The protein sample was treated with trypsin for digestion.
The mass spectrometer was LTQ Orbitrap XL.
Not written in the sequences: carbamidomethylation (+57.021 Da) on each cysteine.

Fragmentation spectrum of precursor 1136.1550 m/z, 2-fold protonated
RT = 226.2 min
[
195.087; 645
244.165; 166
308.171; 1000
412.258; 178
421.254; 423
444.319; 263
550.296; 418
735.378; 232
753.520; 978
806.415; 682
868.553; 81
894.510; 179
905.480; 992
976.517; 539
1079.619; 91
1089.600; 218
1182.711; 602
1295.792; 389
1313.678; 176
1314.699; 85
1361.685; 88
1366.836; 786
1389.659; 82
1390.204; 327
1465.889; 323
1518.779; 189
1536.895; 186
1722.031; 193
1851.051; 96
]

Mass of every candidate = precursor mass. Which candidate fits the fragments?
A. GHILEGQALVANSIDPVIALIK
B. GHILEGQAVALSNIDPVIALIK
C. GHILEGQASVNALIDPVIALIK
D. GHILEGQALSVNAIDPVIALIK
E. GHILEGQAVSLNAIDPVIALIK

Chosen: B (GHILEGQAVALSNIDPVIALIK).

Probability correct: 0.99
Identified fragments:
ion	m/z
b2	195.087
b3	308.171
b4	421.254
y4	444.319
b5	550.296
b7	735.378
y7	753.520
b8	806.415
y8	868.553
b9	905.480
b10	976.517
b11	1089.600
y11	1182.711
y12	1295.792
y13	1366.836
y14	1465.889
b15	1518.779
y17	1722.031
y18	1851.051